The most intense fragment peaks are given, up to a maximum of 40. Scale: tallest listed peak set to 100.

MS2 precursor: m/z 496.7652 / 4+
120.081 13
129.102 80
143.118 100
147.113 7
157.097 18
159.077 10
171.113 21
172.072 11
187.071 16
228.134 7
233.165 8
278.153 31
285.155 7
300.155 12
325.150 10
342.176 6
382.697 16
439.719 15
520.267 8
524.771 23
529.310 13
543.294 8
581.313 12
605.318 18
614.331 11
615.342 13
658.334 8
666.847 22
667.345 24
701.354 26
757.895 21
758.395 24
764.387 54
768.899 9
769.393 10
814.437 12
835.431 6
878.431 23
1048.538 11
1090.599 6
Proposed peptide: GIGEILC[+71.0371]HAAIDKAKDMK [0.75]
Peak identities: [(129.102, "y1-18"), (143.118, "a2"), (147.113, "y1"), (171.113, "b2"), (228.134, "b3"), (278.153, "y2"), (300.155, "internal-IGE"), (543.294, "y14(3+)"), (605.318, "y16(3+)"), (614.331, "y11(2+)"), (701.354, "y12(2+)"), (757.895, "y13(2+)"), (758.395, "y13(2+) isotope"), (814.437, "y14(2+)"), (835.431, "y7"), (1090.599, "y10")]

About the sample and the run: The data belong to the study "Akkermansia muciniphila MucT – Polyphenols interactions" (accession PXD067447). The sample was sourced from Akkermansia muciniphila ATCC BAA-835. Sample details: strain: MucT (ATCC BAA-835); material: cells; medium: basal medium; treatment: vehicle control; time: 12 h. Proteins were digested with trypsin. Fragment spectra were generated by HCD and measured on Orbitrap Exploris 480.